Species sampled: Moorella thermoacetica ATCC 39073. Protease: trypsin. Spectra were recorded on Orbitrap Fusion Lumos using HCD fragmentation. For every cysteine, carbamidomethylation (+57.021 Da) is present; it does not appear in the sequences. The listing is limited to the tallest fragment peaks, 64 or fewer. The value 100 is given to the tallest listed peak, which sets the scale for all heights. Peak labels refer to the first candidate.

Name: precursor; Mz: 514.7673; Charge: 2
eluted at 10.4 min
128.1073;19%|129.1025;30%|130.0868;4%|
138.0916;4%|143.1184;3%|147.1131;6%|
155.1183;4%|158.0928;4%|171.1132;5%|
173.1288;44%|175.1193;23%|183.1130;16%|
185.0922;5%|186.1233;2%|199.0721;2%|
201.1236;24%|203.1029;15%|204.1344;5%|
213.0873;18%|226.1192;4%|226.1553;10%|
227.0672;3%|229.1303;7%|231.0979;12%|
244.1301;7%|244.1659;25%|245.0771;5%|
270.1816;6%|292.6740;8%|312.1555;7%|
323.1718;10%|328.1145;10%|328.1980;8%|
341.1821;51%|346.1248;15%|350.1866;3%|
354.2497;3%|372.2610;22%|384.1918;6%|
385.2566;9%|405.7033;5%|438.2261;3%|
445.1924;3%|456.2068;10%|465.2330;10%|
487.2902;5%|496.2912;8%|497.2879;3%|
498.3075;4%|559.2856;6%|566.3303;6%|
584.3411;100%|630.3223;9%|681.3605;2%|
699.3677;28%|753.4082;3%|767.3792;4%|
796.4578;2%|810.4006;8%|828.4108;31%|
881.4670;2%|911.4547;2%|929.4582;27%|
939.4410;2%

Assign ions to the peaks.
147.1131 (y1); 244.1659 (y2); 372.2610 (y3); 487.2902 (y4); 584.3411 (y5); 292.6740 (y5++); 699.3677 (y6); 350.1866 (y6++); 828.4108 (y7); 929.4582 (y8); 465.2330 (y8++); 201.1236 (b2); 445.1924 (b4); 129.1025 (y1-H2O); 130.0868 (y1-NH3); 226.1553 (y2-H2O); 354.2497 (y3-H2O); 566.3303 (y5-H2O); 681.3605 (y6-H2O); 341.1821 (y6-H2O++); 810.4006 (y7-H2O); 405.7033 (y7-H2O++); 911.4547 (y8-H2O); 183.1130 (b2-H2O); 312.1555 (b3-H2O); 173.1288 (a2); 185.0922 (int DP-CO); 203.1029 (int TE-CO); 213.0873 (int DP); 227.0672 (int ED-H2O); 231.0979 (int TE); 244.1301 (int DK); 245.0771 (int ED); 328.1145 (int DPD); 346.1248 (int TED); 456.2068 (int DPDK)

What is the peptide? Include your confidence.
1) VTEDPDKPK, 99%

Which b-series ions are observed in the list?
b2 and b4.

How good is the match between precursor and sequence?
The mass error is +1.4 ppm, as the calculated m/z is 514.7666.

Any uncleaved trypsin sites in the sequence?
There are none.

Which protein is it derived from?
Leucine--tRNA ligase (leuS, Q2RKZ1), residues 26 to 34 (shared; other genes: 1).